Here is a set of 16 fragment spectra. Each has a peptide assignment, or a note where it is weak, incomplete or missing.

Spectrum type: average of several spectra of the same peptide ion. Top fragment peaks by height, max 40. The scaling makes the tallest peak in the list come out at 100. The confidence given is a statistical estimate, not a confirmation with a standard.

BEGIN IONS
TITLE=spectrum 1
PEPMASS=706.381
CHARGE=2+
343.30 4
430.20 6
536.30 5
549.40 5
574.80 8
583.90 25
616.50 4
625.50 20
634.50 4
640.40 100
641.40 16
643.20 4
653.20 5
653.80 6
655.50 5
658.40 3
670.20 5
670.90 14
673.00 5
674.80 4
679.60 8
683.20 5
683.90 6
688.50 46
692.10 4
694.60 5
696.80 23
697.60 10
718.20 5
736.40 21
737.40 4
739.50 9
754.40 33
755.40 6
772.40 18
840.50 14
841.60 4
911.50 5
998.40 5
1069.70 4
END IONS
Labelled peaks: 430.20 y4 | 640.40 y6 +PI | 739.50 y7 +V | 840.50 y8 +T | 911.50 y9 +A | 583.90 y12^2 +PAS | 634.50 y13^2 +T | 772.40 b9 | 625.50 y13-18^2 | 754.40 b9-18 | 641.40 y6 isotope | 755.40 b9-18 isotope | 841.60 y8 isotope
Possible sequences:
1) GSTPASATVPISPAR (99%)

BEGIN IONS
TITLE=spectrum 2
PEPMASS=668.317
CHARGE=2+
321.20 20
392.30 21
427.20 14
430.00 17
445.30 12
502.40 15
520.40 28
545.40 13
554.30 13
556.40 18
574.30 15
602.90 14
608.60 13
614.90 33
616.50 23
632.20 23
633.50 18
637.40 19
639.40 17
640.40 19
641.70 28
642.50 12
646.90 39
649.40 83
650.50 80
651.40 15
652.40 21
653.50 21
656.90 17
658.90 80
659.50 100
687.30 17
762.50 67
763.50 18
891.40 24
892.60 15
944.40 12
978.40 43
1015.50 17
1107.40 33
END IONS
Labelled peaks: 321.20 y3 +SSK | 392.30 y4 +A | 520.40 y5 +Q | 649.40 y6 +E | 762.50 y7 +I | 891.40 y8 +E | 978.40 y9 +S | 1107.40 y10 +E | 554.30 y10^2 | 445.30 b4 | 574.30 b5 +E | 687.30 b6 +I | 944.40 b8 +EQ | 1015.50 b9 +A | 427.20 b4-18 | 556.40 b5-18 | 659.50 precursor-18^2 | 763.50 y7 isotope | 892.60 y8 isotope
Possible sequences:
1) IDESEIEQASSK (99%)

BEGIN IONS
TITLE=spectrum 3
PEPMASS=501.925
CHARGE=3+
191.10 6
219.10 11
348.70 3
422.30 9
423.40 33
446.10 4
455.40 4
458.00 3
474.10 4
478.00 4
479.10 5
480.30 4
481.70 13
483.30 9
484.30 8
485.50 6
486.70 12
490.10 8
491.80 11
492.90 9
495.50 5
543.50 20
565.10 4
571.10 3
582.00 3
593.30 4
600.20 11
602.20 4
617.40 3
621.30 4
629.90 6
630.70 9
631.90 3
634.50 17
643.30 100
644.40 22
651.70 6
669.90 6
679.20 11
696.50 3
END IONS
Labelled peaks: 696.50 y6 | 348.70 y6^2 | 422.30 y7^2 +F | 486.70 y8^2 +E | 543.50 y9^2 +L | 600.20 y10^2 +L | 643.30 y11^2 +S | 219.10 b2 +FA | 481.70 b9^2 | 621.30 y5-18 | 634.50 y11-18^2 | 423.40 y11-18^3 | 191.10 a2
Possible sequences:
1) FASLLEFGPETHR (99%)

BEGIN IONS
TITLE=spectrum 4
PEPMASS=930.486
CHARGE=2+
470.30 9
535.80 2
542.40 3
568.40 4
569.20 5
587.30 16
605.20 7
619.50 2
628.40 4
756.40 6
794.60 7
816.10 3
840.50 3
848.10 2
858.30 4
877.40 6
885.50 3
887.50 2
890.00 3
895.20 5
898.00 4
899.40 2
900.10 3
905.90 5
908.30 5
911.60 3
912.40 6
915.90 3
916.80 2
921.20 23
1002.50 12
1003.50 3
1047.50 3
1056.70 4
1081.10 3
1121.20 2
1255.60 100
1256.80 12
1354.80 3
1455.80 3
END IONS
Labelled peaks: 1002.50 y9 | 1255.60 y12 +PGV | 628.40 y12^2 | 1354.80 y13 +V | 1455.80 y14 +T | 605.20 b6 | 858.30 b9 +PGV | 587.30 b6-18 | 840.50 b9-18 | 921.20 precursor-18^2 | 1003.50 y9 isotope
Possible sequences:
1) EGFATVPGVSWNNIGALK (90%)

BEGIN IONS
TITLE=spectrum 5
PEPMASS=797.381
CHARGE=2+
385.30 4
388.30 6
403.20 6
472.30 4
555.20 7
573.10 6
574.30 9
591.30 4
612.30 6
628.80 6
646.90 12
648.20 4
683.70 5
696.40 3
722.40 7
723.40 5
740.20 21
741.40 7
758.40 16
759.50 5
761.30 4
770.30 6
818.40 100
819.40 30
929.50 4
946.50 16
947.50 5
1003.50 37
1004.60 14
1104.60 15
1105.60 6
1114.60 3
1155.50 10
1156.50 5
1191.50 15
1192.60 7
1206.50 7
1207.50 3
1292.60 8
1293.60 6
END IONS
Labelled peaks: 388.30 y4 | 574.30 y5 +W | 818.40 y7 +PF | 946.50 y8 +Q | 1003.50 y9 +G | 1104.60 y10 +T | 1191.50 y11 +S | 1292.60 y12 +T | 646.90 y12^2 | 696.40 y13^2 +V | 740.20 y14^2 +S | 403.20 b4 | 591.30 b6 +ST | 648.20 b7 +G | 1206.50 b11 | 1293.60 b12 +S | 929.50 y8-17 | 385.30 b4-18 | 472.30 b5-18 | 758.40 b8-18 | 759.50 b8-18 isotope | 819.40 y7 isotope | 947.50 y8 isotope | 1004.60 y9 isotope | 1105.60 y10 isotope | 1192.60 y11 isotope | 1207.50 b11 isotope
Possible sequences:
1) DSVTSTGQPFWSGPK (99%)

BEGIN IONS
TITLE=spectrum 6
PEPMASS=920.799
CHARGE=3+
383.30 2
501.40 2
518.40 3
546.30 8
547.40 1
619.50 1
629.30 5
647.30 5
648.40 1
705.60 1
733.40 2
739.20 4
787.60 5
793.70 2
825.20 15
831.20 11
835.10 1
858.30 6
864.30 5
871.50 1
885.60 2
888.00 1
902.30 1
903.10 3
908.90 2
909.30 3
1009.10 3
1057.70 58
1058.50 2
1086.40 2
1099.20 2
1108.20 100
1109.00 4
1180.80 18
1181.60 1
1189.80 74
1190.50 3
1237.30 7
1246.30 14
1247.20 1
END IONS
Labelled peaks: 1009.10 y19^2 | 1057.70 y20^2 +P | 1108.20 y21^2 +T | 739.20 y21^3 | 1189.80 y22^2 +Y | 1246.30 y23^2 +L | 831.20 y23^3 | 864.30 y24^3 +V | 383.30 b4 | 546.30 b5 +Y | 647.30 b6 +T | 1180.80 y22-18^2 | 1237.30 y23-18^2 | 825.20 y23-18^3 | 547.40 b5 isotope | 648.40 b6 isotope
Possible sequences:
1) GLVLYTPNQYVEQAALEAHDGVSTGK (90%)

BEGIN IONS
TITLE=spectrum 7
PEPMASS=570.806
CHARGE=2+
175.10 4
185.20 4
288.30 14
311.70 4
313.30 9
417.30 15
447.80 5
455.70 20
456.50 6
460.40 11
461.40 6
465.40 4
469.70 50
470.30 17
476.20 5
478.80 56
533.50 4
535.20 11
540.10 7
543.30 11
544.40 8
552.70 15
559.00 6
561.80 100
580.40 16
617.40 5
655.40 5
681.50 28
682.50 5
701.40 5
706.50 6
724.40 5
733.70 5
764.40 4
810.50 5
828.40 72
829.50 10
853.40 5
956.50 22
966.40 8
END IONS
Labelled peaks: 175.10 y1 +R | 288.30 y2 +L | 417.30 y3 +E | 580.40 y4 +Y | 681.50 y5 +T | 828.40 y6 +F | 956.50 y7 +Q | 478.80 y7^2 | 535.20 y8^2 +L | 185.20 b2 +AL | 313.30 b3 +Q | 460.40 b4 +F | 724.40 b6 +TY | 853.40 b7 +E | 966.40 b8 +L | 810.50 y6-18 | 543.30 b5-18 | 706.50 b6-18 | 561.80 precursor-18^2 | 682.50 y5 isotope | 829.50 y6 isotope
Possible sequences:
1) ALQFTYELR (99%)

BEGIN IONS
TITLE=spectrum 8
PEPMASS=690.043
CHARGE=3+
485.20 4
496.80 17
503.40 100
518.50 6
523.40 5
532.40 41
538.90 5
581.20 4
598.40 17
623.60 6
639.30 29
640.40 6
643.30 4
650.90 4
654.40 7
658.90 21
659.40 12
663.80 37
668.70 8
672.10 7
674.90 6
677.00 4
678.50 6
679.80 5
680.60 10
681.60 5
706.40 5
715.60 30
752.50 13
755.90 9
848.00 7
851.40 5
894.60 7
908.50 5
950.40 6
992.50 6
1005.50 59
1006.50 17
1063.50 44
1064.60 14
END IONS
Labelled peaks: 639.30 y5 | 851.40 y7 +VL | 908.50 y8 +G | 1005.50 y9 +P | 503.40 y9^2 | 538.90 y10^2 +A | 992.50 b9 | 496.80 b9^2 | 1063.50 b10 +A | 532.40 b10^2 | 658.90 b13^2 +PGV | 715.60 b14^2 +L | 706.40 b14-18^2 | 640.40 y5 isotope | 1006.50 y9 isotope | 1064.60 b10 isotope
Possible sequences:
1) DIHVTLIEAAPGVLPM[+15.9949]FTK (90%)

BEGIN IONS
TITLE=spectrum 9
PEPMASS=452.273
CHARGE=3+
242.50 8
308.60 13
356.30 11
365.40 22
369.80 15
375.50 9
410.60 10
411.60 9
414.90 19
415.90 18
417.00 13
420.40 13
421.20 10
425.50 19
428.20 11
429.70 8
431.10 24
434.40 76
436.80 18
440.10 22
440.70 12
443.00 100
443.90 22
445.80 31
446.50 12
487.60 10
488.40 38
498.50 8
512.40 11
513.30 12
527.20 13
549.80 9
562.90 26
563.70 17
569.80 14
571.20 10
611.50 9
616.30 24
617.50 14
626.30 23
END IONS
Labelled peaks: 431.10 y5 | 488.40 y6 +G | 616.30 y7 +Q | 308.60 y7^2 | 365.40 y8^2 +L | 414.90 y9^2 +V | 527.20 b5 | 626.30 b6 +V | 434.40 b8^2 +LQ | 498.50 b10^2 +GA | 446.50 precursor-18^3
Possible sequences:
1) GDKIIVLQGAVGGK (90%)

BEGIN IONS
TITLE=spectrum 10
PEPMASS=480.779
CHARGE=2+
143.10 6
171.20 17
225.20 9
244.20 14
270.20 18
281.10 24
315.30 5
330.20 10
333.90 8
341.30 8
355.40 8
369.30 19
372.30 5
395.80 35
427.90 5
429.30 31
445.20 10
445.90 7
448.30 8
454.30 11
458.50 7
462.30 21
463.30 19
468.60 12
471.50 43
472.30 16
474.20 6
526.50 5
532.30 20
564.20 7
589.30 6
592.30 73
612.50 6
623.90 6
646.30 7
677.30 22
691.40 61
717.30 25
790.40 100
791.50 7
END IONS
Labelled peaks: 244.20 y2 +PK | 315.30 y3 +A | 372.30 y4 +G | 429.30 y5 +G | 592.30 y6 +Y | 691.40 y7 +V | 790.40 y8 +V | 395.80 y8^2 | 445.20 y9^2 +V | 171.20 b2 +AV | 270.20 b3 +V | 369.30 b4 +V | 532.30 b5 +Y | 589.30 b6 +G | 646.30 b7 +G | 717.30 b8 +A | 143.10 a2 | 341.30 a4 | 471.50 precursor-18^2 | 791.50 y8 isotope
Possible sequences:
1) AVVVYGGAPK (99%)

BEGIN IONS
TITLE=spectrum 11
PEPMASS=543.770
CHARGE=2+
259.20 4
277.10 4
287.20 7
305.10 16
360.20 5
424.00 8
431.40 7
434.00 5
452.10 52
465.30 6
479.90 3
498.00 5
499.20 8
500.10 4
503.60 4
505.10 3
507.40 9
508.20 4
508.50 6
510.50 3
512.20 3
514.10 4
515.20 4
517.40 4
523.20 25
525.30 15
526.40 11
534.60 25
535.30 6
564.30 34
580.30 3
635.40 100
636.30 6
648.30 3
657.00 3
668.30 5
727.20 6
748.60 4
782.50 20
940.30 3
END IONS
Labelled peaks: 305.10 y3 +SAK | 452.10 y4 +M[+15.9949] | 635.40 b6 | 782.50 b7 +M[+15.9949] | 940.30 b9 +SA | 287.20 y3-18 | 277.10 b2-18 | 534.60 precursor-18^2 | 636.30 b6 isotope
Possible sequences:
1) FM[+15.9949]AIGVM[+15.9949]SAK (70%)

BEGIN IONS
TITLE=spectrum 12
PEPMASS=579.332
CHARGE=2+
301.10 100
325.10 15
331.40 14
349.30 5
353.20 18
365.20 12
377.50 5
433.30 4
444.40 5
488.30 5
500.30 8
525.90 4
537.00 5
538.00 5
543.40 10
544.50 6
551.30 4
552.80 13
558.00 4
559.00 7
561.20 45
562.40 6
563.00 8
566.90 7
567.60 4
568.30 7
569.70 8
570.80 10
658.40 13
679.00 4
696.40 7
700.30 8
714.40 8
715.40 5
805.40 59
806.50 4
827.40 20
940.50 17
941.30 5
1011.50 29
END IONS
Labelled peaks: 331.40 y3 +LAK | 444.40 y4 +L | 543.40 y5 +V | 658.40 y6 +D | 805.40 y7 +F | 488.30 y9^2 +GI | 353.20 b4 | 500.30 b5 +F | 714.40 b7 +DV | 827.40 b8 +L | 940.50 b9 +L | 1011.50 b10 +A | 696.40 b7-18 | 325.10 a4 | 806.50 y7 isotope
Possible sequences:
1) E[-18.0106]AGIFDVLLAK (99%)

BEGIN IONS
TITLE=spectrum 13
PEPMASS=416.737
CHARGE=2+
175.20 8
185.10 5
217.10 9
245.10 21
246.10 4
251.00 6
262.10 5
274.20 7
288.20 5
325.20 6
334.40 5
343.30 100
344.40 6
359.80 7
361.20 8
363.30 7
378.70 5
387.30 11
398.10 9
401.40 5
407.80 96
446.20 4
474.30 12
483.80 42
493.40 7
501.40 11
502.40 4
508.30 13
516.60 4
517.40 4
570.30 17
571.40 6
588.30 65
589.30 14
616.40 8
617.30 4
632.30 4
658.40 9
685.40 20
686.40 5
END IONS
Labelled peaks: 175.20 y1 +R | 274.20 y2 +V | 387.30 y3 +L | 501.40 y4 +N | 588.30 y5 +S | 685.40 y6 +P | 343.30 y6^2 | 245.10 b2 +FP | 446.20 b4 +SN | 658.40 b6 +LV | 570.30 y5-18 | 217.10 a2 | 407.80 precursor-18^2 | 502.40 y4 isotope | 589.30 y5 isotope | 686.40 y6 isotope
Possible sequences:
1) FPSNLVR (99%)

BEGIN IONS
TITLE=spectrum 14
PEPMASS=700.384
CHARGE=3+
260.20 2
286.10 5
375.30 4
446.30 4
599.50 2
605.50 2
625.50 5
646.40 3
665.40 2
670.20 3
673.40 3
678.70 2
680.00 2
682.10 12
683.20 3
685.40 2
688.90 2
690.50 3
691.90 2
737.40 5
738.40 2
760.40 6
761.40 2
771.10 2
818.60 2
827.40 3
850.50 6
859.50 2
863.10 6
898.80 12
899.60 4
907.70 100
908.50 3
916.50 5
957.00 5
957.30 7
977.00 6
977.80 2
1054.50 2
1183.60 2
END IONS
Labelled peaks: 260.20 y2 +LK | 375.30 y3 +D | 446.30 y4 +A | 646.40 y6 +SL | 760.40 y7 +N | 859.50 y8 +V | 916.50 y9 +G | 625.50 y12^2 +DAF | 682.10 y13^2 +I | 907.70 y17^2 | 957.30 y18^2 +V | 286.10 b3 +DAV | 737.40 b7 | 850.50 b8 +I | 1183.60 b11 +DAF | 827.40 b16^2 | 863.10 b17^2 +A | 977.00 b19^2 +DL | 818.60 b16-18^2 | 898.80 y17-18^2 or y17-17^2 | 761.40 y7 isotope
Possible sequences:
1) DAVPQLLIDAFGVNSLADLK (99%)

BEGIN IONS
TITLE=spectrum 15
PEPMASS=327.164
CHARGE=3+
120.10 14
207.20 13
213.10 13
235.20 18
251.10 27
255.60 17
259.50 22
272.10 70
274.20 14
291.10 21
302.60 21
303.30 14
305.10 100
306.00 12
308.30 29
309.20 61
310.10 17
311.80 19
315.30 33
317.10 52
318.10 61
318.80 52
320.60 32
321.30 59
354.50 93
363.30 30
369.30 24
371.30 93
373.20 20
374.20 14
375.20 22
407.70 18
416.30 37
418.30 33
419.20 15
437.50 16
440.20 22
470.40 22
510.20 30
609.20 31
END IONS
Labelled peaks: 272.10 y2 +PR | 371.30 y3 +V | 470.40 y4 +V | 510.20 b4 | 255.60 b4^2 | 609.20 b5 +V | 305.10 b5^2 | 354.50 b6^2 +V | 235.20 b2-18 | 321.30 precursor-18^3
Possible sequences:
1) HDPC[+57.0215]VVPR (95%)

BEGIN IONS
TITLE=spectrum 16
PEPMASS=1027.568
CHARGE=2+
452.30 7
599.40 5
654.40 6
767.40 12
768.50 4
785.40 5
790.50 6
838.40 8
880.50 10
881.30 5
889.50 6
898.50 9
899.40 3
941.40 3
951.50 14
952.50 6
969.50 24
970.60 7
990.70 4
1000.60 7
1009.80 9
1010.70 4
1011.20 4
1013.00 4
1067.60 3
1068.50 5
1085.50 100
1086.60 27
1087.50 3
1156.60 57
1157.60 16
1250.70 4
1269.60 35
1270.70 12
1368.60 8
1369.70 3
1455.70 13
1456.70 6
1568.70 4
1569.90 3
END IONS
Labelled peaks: 790.50 y7 | 889.50 y8 +V | 1085.50 y10 +PV | 1156.60 y11 +A | 1269.60 y12 +L | 1368.60 y13 +V | 1455.70 y14 +S | 1568.70 y15 +L | 599.40 b5 | 785.40 b7 +SV | 898.50 b8 +L | 969.50 b9 +A | 1067.60 y10-18 | 1068.50 y10-17 | 767.40 b7-18 | 880.50 b8-18 | 951.50 b9-18 | 899.40 b8 isotope | 970.60 b9 isotope | 1086.60 y10 isotope | 1157.60 y11 isotope | 1270.70 y12 isotope | 1369.70 y13 isotope | 1456.70 y14 isotope
Possible sequences:
1) FPQILSVLAPVVNNAETNK (90%)

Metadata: The sample under study is from Schizosaccharomyces pombe. For these spectra the fragmentation method was CID. Fragment tolerance: 0.5 m/z.